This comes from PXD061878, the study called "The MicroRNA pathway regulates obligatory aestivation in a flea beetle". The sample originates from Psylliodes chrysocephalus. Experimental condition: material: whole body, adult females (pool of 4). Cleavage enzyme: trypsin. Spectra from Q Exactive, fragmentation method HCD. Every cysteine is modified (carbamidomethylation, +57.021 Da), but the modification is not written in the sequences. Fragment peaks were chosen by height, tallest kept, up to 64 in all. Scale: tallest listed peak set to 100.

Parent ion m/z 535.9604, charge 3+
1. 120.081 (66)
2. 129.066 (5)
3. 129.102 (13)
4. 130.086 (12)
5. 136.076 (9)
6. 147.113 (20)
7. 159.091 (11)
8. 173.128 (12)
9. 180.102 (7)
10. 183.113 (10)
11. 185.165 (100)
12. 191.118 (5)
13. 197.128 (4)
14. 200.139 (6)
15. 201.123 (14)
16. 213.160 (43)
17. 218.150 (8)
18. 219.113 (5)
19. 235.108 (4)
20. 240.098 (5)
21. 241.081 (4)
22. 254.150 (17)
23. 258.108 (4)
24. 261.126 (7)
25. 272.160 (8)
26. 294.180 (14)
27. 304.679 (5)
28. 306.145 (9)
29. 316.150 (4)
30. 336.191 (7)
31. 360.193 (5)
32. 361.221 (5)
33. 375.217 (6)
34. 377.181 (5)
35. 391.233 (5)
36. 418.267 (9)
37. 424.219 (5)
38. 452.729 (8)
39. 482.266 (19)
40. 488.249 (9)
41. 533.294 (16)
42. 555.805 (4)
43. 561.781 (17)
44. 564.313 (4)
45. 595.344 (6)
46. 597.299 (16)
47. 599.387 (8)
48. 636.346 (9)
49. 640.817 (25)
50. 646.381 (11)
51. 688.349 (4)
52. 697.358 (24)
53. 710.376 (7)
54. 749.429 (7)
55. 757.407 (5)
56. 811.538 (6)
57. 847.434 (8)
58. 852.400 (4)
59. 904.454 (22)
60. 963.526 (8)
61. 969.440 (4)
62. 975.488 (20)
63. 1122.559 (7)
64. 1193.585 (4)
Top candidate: LVLSAFAGHDTSLFK
Conf.: very high, 99%
Calculated monoisotopic mass: 1604.8562 Da
Mass error: +1.9 ppm
Share of listed intensity explained: 71%
Bonds covered: 11 of 14
Protein match: Peroxisomal multifunctional enzyme type 2 (PSYICH_LOCUS8535, A0A9P0GF57)
Position in protein: 527-541
Assigned peaks: imm(F) at 120.081, internal-AG at 129.066, y1-H2O at 129.102, y1-NH3 at 130.086, y1 at 147.113, internal-LS-CO at 173.128, internal-LS-H2O at 183.113, a2 at 185.165, internal-AF-CO at 191.118, internal-LS at 201.123, b2 at 213.160, internal-AF at 219.113, internal-LSA-H2O at 254.150, internal-LSA at 272.160, y2 at 294.180, internal-SAF at 306.145, internal-SAFA at 377.181, y7 2+ at 424.219, y8 2+ at 452.729, y9 2+ at 488.249, y10 2+ at 561.781, y5 at 595.344, y11 2+ at 597.299, y12 2+ at 640.817, y13-H2O 2+ at 688.349, y13 2+ at 697.358, y6 at 710.376, y7 at 847.434, y8 at 904.454, y9 at 975.488, y10 at 1122.559, y11 at 1193.585